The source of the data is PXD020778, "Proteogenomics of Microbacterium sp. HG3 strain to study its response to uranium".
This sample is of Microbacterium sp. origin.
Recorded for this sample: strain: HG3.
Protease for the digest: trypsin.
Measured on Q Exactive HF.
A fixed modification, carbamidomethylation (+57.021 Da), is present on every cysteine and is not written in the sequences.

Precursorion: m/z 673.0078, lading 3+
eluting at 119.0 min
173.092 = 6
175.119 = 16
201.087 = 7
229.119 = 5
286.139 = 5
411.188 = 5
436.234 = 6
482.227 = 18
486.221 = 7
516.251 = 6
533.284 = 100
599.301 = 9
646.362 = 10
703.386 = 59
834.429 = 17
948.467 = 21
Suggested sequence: EAIDAVIDLENMGLPFNR - 99%
Calculated monoisotopic mass: 2015.9986 Da
Mass error: +1.5 ppm
Backbone bonds with an ion: 9 of 17
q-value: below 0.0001
Annotated peaks: 173.092 a2, 175.119 y1, 201.087 b2, 229.119 internal ID, 286.139 internal DAV, 411.188 b4-18, 436.234 y3, 482.227 b5-18, 516.251 y4-17, 533.284 y4, 599.301 b6, 646.362 y5, 703.386 y6, 834.429 y7, 948.467 y8